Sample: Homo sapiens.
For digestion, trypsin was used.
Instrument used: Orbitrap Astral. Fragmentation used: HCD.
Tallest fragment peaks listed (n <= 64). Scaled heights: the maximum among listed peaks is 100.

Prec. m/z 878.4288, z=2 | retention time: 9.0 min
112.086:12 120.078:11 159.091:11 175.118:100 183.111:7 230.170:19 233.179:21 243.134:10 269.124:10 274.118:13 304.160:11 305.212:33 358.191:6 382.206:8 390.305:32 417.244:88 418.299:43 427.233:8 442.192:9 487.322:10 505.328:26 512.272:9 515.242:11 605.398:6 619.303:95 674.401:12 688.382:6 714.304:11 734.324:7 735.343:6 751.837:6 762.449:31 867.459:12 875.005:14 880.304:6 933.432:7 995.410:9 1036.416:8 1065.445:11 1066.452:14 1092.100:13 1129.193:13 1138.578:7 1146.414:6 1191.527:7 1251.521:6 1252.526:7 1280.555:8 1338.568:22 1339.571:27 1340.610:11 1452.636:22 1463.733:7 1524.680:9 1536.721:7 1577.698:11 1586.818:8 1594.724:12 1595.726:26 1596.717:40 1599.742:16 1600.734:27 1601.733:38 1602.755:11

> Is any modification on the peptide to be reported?
Yes. Mods: a TMTpro tag on the N-terminus.

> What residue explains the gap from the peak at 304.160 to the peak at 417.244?
Measured gap 113.084 versus residue mass 113.084: a match to leucine or isoleucine (L/I).

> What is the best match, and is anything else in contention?
[+304.2071]-ISWAMEDSDLER
Confidence: 99%
Competing matches: none

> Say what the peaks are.
- imm. R-NH3, 112.086
- imm. W, 159.091
- y1, 175.118
- internal-LE, 243.134
- internal-SW, 274.118
- y2, 304.160
- whole tag, 305.212
- a1, 390.305
- y3, 417.244
- b1, 418.299
- b2-H2O, 487.322
- b2, 505.328
- y4-NH3, 515.242
- y5, 619.303
- y6, 734.324
- b4, 762.449
- y9, 1065.445
- y9 M+1, 1066.452
- y10, 1251.521
- y10 M+1, 1252.526
- y11, 1338.568
- y11 M+1, 1339.571

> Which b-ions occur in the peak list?
b1, b2 and b4.

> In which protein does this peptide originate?
Phytanoyl-CoA hydroxylase-interacting protein (PHYHIP, Q92561), residues 22 to 33.